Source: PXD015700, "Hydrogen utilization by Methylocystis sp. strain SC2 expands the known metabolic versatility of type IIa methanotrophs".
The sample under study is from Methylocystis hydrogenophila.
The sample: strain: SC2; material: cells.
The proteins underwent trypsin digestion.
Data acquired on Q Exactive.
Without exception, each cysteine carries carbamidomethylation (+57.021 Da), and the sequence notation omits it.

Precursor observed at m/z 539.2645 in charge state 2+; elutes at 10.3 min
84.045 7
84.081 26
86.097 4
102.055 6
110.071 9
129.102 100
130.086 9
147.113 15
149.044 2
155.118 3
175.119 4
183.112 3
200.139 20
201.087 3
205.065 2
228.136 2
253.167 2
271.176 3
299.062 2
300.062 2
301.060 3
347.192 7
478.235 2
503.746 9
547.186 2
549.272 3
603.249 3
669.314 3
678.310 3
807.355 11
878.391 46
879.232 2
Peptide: AKAEEAMAEK (confidence 99%)
Modified residues: none; Molecular formula: C44H76N12O17S; Monoisotopic mass: 1076.5172 Da; Share of listed intensity explained: 86%; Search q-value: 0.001; Measured neutral mass: 1076.514 Da; Residues whose order the peaks leave open: A8-E9
Ions assigned: 147.113: y1, 347.192: y3, 478.235: y4, 549.272: y5, 678.310: y6, 807.355: y7, 878.391: y8, 503.746: y9++, 200.139: b2, 271.176: b3, 129.102: y1-H2O, 130.086: y1-NH3, 183.112: b2-NH3, 253.167: b3-H2O, 201.087: int AE, 84.045: imm. E-H2O, 84.081: imm. K-NH3, 102.055: imm. E